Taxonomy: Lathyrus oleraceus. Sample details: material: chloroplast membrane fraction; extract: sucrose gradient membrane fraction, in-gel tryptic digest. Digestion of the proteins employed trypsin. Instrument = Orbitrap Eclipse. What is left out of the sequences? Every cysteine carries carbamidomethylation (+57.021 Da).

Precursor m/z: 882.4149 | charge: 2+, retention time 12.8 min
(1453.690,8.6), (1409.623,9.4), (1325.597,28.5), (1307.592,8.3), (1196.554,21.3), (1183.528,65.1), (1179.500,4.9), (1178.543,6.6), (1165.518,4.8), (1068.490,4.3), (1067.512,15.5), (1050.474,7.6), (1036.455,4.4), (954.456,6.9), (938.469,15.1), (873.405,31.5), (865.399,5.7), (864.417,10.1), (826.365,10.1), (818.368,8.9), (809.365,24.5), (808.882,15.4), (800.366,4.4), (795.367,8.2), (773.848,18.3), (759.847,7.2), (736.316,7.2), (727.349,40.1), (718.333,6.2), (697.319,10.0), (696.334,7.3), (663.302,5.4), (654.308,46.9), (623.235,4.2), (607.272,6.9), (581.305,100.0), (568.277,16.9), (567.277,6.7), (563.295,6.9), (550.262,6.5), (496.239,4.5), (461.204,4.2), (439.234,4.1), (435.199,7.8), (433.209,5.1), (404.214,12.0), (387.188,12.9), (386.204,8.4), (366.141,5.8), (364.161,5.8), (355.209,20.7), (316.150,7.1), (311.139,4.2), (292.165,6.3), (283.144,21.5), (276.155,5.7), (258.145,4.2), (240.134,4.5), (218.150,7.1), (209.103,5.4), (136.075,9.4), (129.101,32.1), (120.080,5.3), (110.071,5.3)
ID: FYKEEEKNDPEHAK
Estimated confidence: 0.99
Modified residues: none
Elemental formula: C78H114N20O27
Bonds covered: 12 of 13
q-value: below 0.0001
Organism: Pisum sativum
Precursor neutral mass: 1762.815 Da
Order not shown by the fragments: P10-E11
Fragment matches: y2 = 218.150, y3 = 355.209, y5 = 581.305, y6 = 696.334, y8 = 938.469, y9 = 1067.512, y10 = 1196.554, y11 = 1325.597, y11^2 = 663.302, y12 = 1453.690, y12^2 = 727.349, y13^2 = 808.882, b2 = 311.139, b3 = 439.234, b4 = 568.277, b5 = 697.319, b6 = 826.365, b7 = 954.456, b8 = 1068.490, b9 = 1183.528, b11 = 1409.623, b12^2 = 773.848, b13^2 = 809.365, y1-H2O = 129.101, y5-H2O = 563.295, y10-H2O = 1178.543, y11-H2O = 1307.592, b4-H2O = 550.262, b9-H2O = 1165.518, a2 = 283.144, precursor-H2O^2 = 873.405, internal-HA = 209.103, internal-KE-H2O = 240.134, internal-KE = 258.145, internal-YK = 292.165, internal-PEH = 364.161, internal-KEE = 387.188, internal-PEHA = 435.199, Imm-H = 110.071, Imm-F = 120.080, Imm-Y = 136.075